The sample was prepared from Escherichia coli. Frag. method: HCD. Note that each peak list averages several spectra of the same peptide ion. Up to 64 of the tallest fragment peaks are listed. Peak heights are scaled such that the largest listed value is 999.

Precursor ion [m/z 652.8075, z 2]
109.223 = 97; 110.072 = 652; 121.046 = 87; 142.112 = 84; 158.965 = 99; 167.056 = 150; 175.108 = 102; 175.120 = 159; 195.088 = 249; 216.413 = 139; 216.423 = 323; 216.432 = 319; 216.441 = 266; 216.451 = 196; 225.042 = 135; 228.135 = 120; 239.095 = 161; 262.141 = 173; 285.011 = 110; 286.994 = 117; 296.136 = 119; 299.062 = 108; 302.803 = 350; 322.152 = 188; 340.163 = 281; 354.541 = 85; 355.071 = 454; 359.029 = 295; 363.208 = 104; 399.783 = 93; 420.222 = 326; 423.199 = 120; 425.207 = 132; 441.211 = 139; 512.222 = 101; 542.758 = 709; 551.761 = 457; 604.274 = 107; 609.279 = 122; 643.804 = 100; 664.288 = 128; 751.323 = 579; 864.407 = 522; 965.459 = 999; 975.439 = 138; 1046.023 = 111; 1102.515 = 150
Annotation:
  110.072 immonium H
  175.108 a2
  175.120 y1
  322.152 b3-H2O
  340.163 b3
  420.222 y4
  423.199 b4-H2O
  441.211 b4
  542.758 y10-H2O 2+
  551.761 y10 2+
  643.804 precursor-H2O 2+
  664.288 y6
  751.323 y7
  864.407 y8
  965.459 y9
  1102.515 y10
Best candidate: TTHTISEDSASR - 99%
Modified residues: none; Elemental formula: C51H85N17O23; Monoisotopic mass: 1303.6004 Da; Backbone bonds with an ion: 7 of 11; Residues whose order the peaks leave open: E7-D8, S9-S11